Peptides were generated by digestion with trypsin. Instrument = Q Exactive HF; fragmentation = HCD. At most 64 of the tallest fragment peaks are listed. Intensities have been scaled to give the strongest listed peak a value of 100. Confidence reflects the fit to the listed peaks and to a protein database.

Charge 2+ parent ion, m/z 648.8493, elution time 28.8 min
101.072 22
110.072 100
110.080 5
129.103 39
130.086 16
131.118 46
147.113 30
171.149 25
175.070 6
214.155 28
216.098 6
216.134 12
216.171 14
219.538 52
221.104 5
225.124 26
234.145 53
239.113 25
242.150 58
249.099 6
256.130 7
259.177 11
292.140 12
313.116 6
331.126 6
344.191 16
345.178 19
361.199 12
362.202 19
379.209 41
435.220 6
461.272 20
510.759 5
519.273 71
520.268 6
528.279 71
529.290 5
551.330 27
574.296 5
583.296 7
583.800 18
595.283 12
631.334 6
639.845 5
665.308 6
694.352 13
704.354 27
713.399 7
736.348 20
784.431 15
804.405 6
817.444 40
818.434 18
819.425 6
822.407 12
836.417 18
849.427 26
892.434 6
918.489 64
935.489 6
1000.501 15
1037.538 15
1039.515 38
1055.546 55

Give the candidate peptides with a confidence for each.
LQHTLNEVQSK - very strong, 99%

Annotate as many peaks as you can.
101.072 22 imm. Q
110.072 100 imm. H
110.080 5 ?
129.103 39 y1-H2O
130.086 16 y1-NH3
131.118 46 ?
147.113 30 y1
171.149 25 ?
175.070 6 ?
214.155 28 a2
216.098 6 internal-QS
216.134 12 y2-H2O
216.171 14 ?
219.538 52 ?
221.104 5 internal-HT-H2O
225.124 26 b2-NH3
234.145 53 y2
239.113 25 internal-HT
242.150 58 b2
249.099 6 ?
256.130 7 ?
259.177 11 ?
292.140 12 ?
313.116 6 ?
331.126 6 ?
344.191 16 y3-H2O
345.178 19 y3-NH3
361.199 12 b3-H2O
362.202 19 y3
379.209 41 b3
435.220 6 ?
461.272 20 y4
510.759 5 ?
519.273 71 y9-H2O++
520.268 6 ?
528.279 71 y9++
529.290 5 ?
551.330 27 ?
574.296 5 ?
583.296 7 y10-H2O++
583.800 18 y10-NH3++
595.283 12 ?
631.334 6 ?
639.845 5 precursor-H2O++
665.308 6 ?
694.352 13 ?
704.354 27 y6
713.399 7 ?
736.348 20 ?
784.431 15 ?
804.405 6 ?
817.444 40 y7
818.434 18 ?
819.425 6 ?
822.407 12 ?
836.417 18 b7
849.427 26 ?
892.434 6 ?
918.489 64 y8
935.489 6 b8
1000.501 15 ?
1037.538 15 y9-H2O
1039.515 38 ?
1055.546 55 y9

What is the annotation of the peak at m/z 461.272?
Peak at m/z 461.272, assigned y4: the last 4 residues (VQSK), charge 1+.

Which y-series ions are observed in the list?
y1, y2, y3, y4, y6, y7, y8 and y9.